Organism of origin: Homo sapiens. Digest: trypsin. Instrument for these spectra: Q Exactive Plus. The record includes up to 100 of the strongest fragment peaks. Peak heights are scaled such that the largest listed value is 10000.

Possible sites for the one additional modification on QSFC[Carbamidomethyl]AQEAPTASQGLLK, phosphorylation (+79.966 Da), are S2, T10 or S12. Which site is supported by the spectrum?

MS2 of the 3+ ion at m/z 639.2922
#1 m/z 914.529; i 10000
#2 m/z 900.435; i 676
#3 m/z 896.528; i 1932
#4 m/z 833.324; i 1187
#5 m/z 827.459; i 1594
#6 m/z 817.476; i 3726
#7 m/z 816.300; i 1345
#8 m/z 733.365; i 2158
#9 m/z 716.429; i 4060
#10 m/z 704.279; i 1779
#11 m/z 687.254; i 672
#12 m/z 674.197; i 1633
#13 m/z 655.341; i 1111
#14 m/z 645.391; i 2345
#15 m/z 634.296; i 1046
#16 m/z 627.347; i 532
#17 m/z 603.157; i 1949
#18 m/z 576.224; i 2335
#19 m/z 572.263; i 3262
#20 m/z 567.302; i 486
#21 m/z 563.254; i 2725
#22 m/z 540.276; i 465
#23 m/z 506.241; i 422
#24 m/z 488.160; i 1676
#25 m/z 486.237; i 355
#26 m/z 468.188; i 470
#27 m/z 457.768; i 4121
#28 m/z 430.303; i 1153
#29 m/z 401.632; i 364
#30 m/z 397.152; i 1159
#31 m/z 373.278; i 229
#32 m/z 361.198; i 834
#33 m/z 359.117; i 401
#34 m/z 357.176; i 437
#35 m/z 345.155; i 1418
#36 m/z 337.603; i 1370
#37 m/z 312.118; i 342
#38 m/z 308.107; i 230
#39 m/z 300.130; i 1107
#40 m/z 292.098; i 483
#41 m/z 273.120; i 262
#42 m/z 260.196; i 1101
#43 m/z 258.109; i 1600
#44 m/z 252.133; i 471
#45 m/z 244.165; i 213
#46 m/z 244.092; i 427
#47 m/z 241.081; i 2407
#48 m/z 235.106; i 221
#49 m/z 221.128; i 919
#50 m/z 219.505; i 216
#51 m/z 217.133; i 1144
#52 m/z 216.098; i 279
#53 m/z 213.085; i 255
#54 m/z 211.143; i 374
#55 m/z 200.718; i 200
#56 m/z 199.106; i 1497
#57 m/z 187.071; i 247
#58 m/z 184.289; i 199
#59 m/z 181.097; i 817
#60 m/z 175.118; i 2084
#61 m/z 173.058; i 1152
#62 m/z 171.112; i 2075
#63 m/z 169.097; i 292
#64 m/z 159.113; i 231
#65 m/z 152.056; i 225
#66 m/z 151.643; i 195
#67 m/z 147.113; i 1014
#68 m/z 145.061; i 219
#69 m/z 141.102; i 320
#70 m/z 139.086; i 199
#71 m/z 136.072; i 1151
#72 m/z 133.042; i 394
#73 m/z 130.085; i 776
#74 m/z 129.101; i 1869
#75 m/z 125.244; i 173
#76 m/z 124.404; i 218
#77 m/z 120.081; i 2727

Take y9++ at 457.768, y8 at 817.476 and y9 at 914.529: this evidence fits S2 and not T10. ion(s): y9++ at 457.768, y7 at 716.429 and y9 at 914.529 | fits: S2 | does not fit: S12. With the modification at S2, the peptide reads QS[Phospho]FC[Carbamidomethyl]AQEAPTASQGLLK.

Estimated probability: 0.99
Assigned peaks: 914.529 y9, 457.768 y9++, 716.429 y7, 817.476 y8, 120.081 immonium F, 645.391 y6, 576.224 b5-H3PO4, 171.112 int. GL, 603.157 b4, 896.528 y9-H2O, 129.101 y1-H2O, 704.279 b6-H3PO4, 674.197 b5, 258.109 int. QE, 199.106 int. PT, 345.155 b3-H3PO4, 833.324 b7-H3PO4, 430.303 y4, 260.196 y2, 147.113 y1, 181.097 int. PT-H2O, 130.085 y1-NH3, 357.176 int. PTAS, 133.042 immonium C(cam), 141.102 int. AP-CO, 169.097 int. AP, 216.098 int. SQ, 273.120 int. SQG, 308.107 int. FC[Carbamidomethyl], 373.278 y3